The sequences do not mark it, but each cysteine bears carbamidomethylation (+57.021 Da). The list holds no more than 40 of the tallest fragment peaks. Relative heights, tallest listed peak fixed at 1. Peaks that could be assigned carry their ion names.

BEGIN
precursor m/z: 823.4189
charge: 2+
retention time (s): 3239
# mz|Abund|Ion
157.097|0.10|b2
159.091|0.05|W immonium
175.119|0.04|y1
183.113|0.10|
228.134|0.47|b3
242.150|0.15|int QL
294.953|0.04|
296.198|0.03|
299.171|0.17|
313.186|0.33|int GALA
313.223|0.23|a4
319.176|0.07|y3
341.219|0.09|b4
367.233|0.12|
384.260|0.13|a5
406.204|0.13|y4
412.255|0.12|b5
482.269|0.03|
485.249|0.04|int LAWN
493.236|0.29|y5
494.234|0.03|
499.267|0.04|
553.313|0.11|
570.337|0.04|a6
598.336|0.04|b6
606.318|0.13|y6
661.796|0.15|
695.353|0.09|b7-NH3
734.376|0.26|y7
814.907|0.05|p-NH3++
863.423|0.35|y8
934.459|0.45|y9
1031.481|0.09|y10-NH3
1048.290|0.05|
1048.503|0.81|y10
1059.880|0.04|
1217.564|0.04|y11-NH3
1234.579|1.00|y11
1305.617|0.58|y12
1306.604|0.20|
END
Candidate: VGALAWNAEQLSSGSR
Confidence: 0.99
Also possible: none found
Mods: none | Elemental formula: C70H112N22O24 | Calculated mass: 1644.8220 Da | Error: +0.8 ppm | Cleavages seen: 13 of 15 | Taxon: Homo sapiens

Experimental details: The sample material stems from Homo sapiens. The peptides result from digestion with trypsin. The method of fragmentation was HCD.